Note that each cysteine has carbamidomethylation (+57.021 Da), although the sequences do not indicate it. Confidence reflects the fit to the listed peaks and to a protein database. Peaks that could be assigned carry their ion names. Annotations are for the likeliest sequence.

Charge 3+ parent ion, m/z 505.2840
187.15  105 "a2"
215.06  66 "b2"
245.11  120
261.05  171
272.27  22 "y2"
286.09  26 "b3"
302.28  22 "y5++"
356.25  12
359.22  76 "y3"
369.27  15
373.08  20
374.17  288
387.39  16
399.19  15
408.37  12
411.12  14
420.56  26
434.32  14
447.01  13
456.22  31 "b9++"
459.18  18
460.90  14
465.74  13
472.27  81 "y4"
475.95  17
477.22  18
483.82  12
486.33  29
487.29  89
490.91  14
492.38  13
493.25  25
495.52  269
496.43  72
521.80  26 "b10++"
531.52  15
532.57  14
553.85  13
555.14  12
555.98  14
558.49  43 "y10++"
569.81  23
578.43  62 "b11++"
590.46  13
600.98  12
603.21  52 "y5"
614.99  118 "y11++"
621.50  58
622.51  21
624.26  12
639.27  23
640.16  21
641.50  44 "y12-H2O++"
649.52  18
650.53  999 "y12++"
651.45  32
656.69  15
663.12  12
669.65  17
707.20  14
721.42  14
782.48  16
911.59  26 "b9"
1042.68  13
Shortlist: {"TLALKSPAEMLSPR": "99%"}
Mods: none
Chemical formula: C66H116N18O20S
Precursor mass error: -2.1 ppm
Intensity explained: 51%
Bonds covered: 7 of 13
Residues the ladder does not order: T1-L2, K5-E9, P13-R14

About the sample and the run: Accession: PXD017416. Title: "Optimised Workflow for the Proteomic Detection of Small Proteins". Species of origin: Bacillus subtilis subsp. subtilis str. 168. The peptides come from proteins digested with trypsin. Fragmentation: CID. The fragment scans are low resolution (about ±0.5 m/z).